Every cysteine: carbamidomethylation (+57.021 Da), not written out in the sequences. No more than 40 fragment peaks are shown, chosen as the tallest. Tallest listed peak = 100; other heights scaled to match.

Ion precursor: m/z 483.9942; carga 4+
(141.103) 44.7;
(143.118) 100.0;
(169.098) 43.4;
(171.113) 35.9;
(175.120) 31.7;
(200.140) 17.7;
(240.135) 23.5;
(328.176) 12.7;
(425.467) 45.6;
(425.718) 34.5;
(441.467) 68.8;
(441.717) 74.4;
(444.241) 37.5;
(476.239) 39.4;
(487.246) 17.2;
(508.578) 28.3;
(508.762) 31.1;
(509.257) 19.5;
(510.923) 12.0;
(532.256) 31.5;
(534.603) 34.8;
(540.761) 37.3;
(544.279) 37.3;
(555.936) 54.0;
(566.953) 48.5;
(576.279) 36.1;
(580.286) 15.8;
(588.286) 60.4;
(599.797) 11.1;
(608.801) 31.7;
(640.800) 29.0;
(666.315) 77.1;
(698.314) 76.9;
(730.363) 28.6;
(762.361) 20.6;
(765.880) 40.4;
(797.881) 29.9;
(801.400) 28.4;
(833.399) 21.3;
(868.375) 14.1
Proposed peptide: AVPAAKDEAESM[+15.9949]SGLRER (0.99)
Modified residues: oxidation on M12 | Monoisotopic mass: 1931.9371 Da | Mass error: +5.5 ppm | Backbone bonds with an ion: 10 of 17 | Species: Mus musculus | Order not fixed by the main ion series: A1-V2, S11-E17
Interpreted peaks: 141.103: internal PA-CO, 143.118: a2, 169.098: internal PA, 171.113: b2, 175.120: y1, 200.140: internal AK, 240.135: internal PAA, 441.467: y16^4, 441.717: y16^4 isotope, 444.241: y8-CH4SO^2, 476.239: y8^2, 508.578: y13^3, 508.762: y9-CH4SO^2, 532.256: y14^3, 540.761: y9^2, 544.279: y10-CH4SO^2, 555.936: y15^3, 576.279: y10^2, 588.286: y16^3, 608.801: y11-CH4SO^2, 640.800: y11^2, 666.315: y12-CH4SO^2, 698.314: y12^2, 730.363: y13-CH4SO^2, 762.361: y13^2, 765.880: y14-CH4SO^2, 797.881: y14^2, 801.400: y15-CH4SO^2, 833.399: y15^2

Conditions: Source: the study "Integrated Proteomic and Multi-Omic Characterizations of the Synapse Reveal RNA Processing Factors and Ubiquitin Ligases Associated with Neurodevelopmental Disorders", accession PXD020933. Species in the dataset: Homo sapiens and Mus musculus. Experimental condition: material: cortex; genotype: wild type; treatment: immunoprecipitation with anti-CUL3; time: adult; extract: immunoprecipitate. Digestion of the proteins employed trypsin. The mass spectrometer used was Q Exactive, with HCD as the fragmentation method.